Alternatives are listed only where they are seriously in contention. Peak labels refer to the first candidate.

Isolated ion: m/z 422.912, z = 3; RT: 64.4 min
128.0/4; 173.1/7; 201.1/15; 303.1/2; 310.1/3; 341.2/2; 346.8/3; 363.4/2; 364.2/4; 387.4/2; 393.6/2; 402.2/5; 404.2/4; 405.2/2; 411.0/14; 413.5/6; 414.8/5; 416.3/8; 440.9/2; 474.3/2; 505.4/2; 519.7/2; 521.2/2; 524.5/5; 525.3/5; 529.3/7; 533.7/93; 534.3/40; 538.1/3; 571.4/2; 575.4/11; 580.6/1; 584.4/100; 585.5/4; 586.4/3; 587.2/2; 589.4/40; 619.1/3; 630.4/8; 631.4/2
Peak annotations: [(584.4, "y10^2+"), (533.7, "y9^2+"), (201.1, "b2"), (575.4, "y10-H2O^2+"), (630.4, "y5"), (416.3, "y3"), (173.1, "a2"), (529.3, "y4"), (505.4, "y8^2+"), (440.9, "y7^2+"), (631.4, "y5 isotope"), (303.1, "y2")]
Likeliest peptide: VTGEHLTLLQR, probability 99%
Modified residues: none | Calculated mass: 1265.7092 Da | Matched intensity: 60% | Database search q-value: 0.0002 | Protein match: NPC1 like intracellular cholesterol transporter 1 (NPC1L1, A0A8C0TPF8) | Residues: 66-76 | Organism: Canis lupus | Neutral mass: 1265.714 Da | Order not shown by the fragments: H5-L6, Q10-R11

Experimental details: Sample organism: Canis lupus familiaris. Sample conditions: strain: MDCK; material: extracellular vesicles from conditioned medium; medium: MEM with 5% exosome-depleted FBS; extract: ultracentrifugation pellet, tryptic digest. Protease used: trypsin. Instrument for these spectra: LTQ Orbitrap Elite. Expect fragment mass errors of up to 0.5 m/z.